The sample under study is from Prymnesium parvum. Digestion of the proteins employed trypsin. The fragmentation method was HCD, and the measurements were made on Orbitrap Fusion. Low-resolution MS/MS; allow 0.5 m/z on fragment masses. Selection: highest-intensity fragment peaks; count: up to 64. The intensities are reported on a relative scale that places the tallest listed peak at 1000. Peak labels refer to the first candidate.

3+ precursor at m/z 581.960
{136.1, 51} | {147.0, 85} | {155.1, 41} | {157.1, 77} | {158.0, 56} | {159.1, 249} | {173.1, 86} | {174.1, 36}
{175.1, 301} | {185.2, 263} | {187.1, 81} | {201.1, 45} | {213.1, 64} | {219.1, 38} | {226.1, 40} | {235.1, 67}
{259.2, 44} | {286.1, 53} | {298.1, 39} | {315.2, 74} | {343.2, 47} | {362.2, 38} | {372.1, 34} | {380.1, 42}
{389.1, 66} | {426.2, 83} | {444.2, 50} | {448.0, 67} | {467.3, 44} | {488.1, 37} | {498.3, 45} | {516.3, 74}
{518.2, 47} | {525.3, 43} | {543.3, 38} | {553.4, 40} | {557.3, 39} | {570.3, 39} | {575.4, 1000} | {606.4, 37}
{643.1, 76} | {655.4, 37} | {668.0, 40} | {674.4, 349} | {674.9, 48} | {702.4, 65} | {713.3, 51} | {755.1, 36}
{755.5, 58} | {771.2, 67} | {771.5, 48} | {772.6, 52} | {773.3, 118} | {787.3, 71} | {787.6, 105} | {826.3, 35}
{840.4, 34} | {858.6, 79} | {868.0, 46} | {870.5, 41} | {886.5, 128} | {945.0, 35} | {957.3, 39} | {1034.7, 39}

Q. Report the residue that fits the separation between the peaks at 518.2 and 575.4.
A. Peak-to-peak difference 57.2; matches glycine (G), residue mass 57.0.

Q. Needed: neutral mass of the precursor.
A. 1742.858 Da, the result of (m/z minus 1.00728) times 3.

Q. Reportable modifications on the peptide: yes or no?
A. No, there is none to report.

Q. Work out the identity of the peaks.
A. y_1 (175.1); y_4 (518.2); y_5 (575.4); y_6 (674.4); y_7 (787.6); y_8 (858.6); b_2 (187.1); b_3 (315.2); b_4 (444.2); b_6 (702.4); b_7 (773.3); b_8 (886.5); y_1-H2O (157.1); y_5-H2O (557.3); b_3-NH3 (298.1); b_4-H2O (426.2); a_2 (159.1)

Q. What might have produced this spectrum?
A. SVQEEEALAIVGEVDR
ID confidence: secure, 99%

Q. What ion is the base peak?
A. The identity of the m/z 575.4 peak is y_5: the last 5 residues (GEVDR), charge 1+.

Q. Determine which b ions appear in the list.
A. b2, b3, b4, b6, b7 and b8.

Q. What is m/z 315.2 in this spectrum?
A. The annotation at m/z 315.2 is b_3, which stands for the first 3 residues (SVQ), charge 1+.

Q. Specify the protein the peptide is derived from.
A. glucose-6-phosphate 1-epimerase (AB1Y20_018758, A0AB34JSC0), residues 185 to 200.